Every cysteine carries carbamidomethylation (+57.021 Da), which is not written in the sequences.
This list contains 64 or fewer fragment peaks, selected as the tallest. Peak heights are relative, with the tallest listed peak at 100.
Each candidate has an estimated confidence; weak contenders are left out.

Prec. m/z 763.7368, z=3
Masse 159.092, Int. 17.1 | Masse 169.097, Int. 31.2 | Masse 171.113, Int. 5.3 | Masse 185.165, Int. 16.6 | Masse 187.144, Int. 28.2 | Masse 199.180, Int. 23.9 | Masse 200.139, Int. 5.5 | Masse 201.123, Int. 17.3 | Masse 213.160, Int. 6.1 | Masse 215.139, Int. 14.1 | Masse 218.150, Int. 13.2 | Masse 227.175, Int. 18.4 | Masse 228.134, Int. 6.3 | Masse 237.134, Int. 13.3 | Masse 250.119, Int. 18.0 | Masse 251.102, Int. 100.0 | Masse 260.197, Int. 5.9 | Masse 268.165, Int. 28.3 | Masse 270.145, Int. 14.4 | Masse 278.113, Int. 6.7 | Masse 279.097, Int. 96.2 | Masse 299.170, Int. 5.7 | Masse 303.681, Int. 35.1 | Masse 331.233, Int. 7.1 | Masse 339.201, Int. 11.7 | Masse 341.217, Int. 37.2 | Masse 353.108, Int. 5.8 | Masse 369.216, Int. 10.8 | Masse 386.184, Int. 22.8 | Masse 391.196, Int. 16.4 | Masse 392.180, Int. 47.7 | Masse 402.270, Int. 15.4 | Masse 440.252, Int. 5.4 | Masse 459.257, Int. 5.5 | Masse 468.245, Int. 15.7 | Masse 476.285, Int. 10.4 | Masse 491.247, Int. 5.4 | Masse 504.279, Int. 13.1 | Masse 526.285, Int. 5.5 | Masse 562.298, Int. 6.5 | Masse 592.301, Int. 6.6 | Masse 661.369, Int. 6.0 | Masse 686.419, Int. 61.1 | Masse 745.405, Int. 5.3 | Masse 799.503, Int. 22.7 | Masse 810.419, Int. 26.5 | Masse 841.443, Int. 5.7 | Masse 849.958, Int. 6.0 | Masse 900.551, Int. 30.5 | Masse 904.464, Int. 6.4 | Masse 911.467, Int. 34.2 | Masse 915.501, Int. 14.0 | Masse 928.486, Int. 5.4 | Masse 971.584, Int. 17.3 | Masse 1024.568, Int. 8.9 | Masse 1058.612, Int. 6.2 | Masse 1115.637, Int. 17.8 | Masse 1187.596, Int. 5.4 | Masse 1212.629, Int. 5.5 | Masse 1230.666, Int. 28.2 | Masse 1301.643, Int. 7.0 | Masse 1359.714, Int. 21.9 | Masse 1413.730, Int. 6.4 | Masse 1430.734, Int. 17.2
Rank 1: DYIVTPAVAEN[+0.9840]GSATLGNLALAK
Confidence in the match: secure
PTMs: deamidation on N11
Monoisotopic mass: 2288.1900 Da
Error: -0.6 ppm
Matched intensity: 64%
Cleavages seen: 16 of 22
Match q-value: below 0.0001
Protein: Fructokinase (scrK, Q07211)
Protein positions: 266-288
Species: Streptococcus mutans
Order not fixed by the main ion series: D1-Y2, P6-V8, G17-L19, A22-K23
Annotated peaks: 169.10 int PA; 171.11 int AV; 185.17 int IV-28; 187.14 int TL-28; 200.14 y_2-18; 201.12 y_2-17; 213.16 int IV; 215.14 int TL; 218.15 y_2; 228.13 int NL; 251.10 a_2; 268.17 int PAV; 270.15 int TPA; 279.10 b_2; 299.17 int NLA; 331.23 y_3; 339.20 int PAVA; 392.18 b_3; 402.27 y_4; 468.25 int PAVAE; 491.25 b_4; 592.30 b_5; 686.42 y_7; 799.50 y_8; 841.44 b_8-18; 900.55 y_9; 971.58 y_10; 1058.61 y_11; 1115.64 y_12; 1230.67 y_13; 1359.71 y_14; 1413.73 y_15-17; 1430.73 y_15

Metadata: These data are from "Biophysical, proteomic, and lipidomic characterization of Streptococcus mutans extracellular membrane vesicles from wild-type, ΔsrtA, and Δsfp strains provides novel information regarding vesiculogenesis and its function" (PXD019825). Species sampled: Streptococcus mutans serotype C. The protease used was trypsin. MS instrument: Q Exactive HF.